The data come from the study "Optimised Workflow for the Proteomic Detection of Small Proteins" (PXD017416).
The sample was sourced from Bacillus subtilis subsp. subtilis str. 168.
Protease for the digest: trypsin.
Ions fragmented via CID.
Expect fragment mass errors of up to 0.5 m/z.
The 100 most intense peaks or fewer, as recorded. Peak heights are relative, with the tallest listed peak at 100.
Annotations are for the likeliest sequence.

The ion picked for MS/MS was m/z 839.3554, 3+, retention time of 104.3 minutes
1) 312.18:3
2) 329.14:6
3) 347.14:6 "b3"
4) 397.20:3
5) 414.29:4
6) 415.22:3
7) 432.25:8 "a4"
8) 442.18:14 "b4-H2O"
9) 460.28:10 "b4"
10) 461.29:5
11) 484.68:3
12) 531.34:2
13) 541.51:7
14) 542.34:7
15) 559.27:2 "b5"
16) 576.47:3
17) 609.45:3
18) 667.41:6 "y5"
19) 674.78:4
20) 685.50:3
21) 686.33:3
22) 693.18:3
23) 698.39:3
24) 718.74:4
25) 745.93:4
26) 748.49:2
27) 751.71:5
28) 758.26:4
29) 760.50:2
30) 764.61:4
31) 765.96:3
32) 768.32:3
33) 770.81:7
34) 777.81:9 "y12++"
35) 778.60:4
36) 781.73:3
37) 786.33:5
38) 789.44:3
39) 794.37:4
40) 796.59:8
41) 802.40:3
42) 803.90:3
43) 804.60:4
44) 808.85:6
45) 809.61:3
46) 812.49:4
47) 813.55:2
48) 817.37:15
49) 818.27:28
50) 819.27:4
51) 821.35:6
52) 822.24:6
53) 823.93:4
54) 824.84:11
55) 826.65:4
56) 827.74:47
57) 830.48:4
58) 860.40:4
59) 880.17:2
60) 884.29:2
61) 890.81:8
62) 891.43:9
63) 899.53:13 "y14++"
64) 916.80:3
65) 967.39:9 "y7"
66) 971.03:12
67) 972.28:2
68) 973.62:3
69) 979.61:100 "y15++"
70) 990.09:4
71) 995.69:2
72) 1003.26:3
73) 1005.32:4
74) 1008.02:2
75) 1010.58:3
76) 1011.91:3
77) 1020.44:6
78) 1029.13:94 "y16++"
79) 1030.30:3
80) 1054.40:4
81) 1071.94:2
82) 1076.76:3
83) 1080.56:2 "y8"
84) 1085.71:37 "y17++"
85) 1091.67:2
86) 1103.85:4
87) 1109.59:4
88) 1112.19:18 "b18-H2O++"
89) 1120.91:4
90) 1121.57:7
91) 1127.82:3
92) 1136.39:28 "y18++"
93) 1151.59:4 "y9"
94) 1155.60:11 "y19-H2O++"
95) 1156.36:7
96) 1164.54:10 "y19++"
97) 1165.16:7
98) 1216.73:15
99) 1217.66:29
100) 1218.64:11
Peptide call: (+57.02)-MGTIVC(+57.02)QDC(+57.02)NEAIHYFEDEK (0.70); or M(+57.02)GTIVC(+57.02)QDC(+57.02)NEAIHYFEDEK (0.15)
The peaks do not settle the modification site.
Species: Bacillus subtilis; Neutral mass: 2515.044 Da